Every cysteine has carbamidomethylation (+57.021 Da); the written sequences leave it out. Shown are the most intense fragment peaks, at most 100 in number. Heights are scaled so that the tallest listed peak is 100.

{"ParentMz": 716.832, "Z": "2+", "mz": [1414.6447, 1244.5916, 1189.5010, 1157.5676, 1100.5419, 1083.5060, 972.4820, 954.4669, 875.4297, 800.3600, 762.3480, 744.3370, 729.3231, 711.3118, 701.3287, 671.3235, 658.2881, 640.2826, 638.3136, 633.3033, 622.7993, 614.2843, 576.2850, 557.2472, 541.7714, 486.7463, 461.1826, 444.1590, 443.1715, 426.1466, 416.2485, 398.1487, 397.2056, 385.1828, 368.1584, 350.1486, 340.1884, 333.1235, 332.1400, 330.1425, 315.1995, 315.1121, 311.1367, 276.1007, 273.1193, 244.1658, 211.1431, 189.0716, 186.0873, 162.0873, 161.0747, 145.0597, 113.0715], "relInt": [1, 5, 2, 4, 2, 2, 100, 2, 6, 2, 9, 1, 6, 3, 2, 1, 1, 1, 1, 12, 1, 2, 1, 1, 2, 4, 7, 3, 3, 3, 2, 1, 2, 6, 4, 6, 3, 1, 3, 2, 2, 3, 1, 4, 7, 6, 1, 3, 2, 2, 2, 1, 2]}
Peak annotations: 244.1658 = y2; 315.1995 = y3; 416.2485 = y4; 576.2850 = y5; 633.3033 = y6; 762.3480 = y7; 875.4297 = y8; 972.4820 = y9; 486.7463 = y9^2; 1100.5419 = y10; 1157.5676 = y11; 1244.5916 = y12; 622.7993 = y12^2; 189.0716 = b2; 276.1007 = b3; 333.1235 = b4; 461.1826 = b5; 671.3235 = b7; 800.3600 = b8; 1189.5010 = b12; 744.3370 = y7-18; 954.4669 = y9-18; 1083.5060 = y10-17; 541.7714 = y10-18^2; 614.2843 = y12-17^2; 315.1121 = b4-18; 443.1715 = b5-18; 444.1590 = b5-17; 161.0747 = a2; 145.0597 = SG internal; 186.0873 = GQ internal; 211.1431 = PL internal; 273.1193 = SGQ internal; 340.1884 = PLE internal; 397.2056 = PLEG internal; 658.2881 = PLEGCT internal
Plausible peptides:
1) GMSGQPLEGCTAPK: 0.99
Modifications: only the fixed ones
Chemical formula: C58H97N17O21S2
Cleavages seen: 11 of 13
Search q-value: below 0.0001
Precursor neutral mass: 1431.649 Da
Order not shown by the fragments: G1-M2, P13-K14

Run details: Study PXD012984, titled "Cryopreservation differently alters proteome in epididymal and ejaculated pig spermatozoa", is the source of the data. Species sampled: Sus scrofa domesticus. Recorded for this sample: material: spermatozoa. The protease used was trypsin. Mass spectrometer: TripleTOF 5600.